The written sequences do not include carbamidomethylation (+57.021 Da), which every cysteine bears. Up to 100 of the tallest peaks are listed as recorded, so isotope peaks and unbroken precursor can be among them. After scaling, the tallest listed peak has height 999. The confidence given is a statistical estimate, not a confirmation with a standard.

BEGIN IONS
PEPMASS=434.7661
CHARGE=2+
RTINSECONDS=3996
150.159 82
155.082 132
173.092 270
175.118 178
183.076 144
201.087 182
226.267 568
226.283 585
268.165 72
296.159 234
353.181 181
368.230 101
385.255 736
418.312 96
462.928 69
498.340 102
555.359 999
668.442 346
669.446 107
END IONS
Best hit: EALGLPIR
Estimated probability: 99%
Modifications: none
Monoisotopic mass: 867.5178 Da
Matched intensity: 70%
Backbone bonds with an ion: 5 of 7
From protein: THO complex subunit 5 (CHLRE_17g705550v5, A0A2K3CPA3)
Species: Chlamydomonas reinhardtii
Precursor neutral mass: 867.518 Da
Peak assignments: 175.118 -> y1 | 385.255 -> y3 | 498.340 -> y4 | 555.359 -> y5 | 668.442 -> y6 | 201.087 -> b2 | 368.230 -> y3-NH3 | 183.076 -> b2-H2O | 296.159 -> b3-H2O | 353.181 -> b4-H2O | 173.092 -> a2 | 268.165 -> int. GLP | 669.446 -> y6 iso1

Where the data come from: Species in the dataset: Synechocystis sp. PCC 6803 and Chlamydomonas reinhardtii. The sample: extract: co-immunoprecipitation eluate, in-gel trypsin digest. Cleavage enzyme: trypsin. Fragmentation = HCD.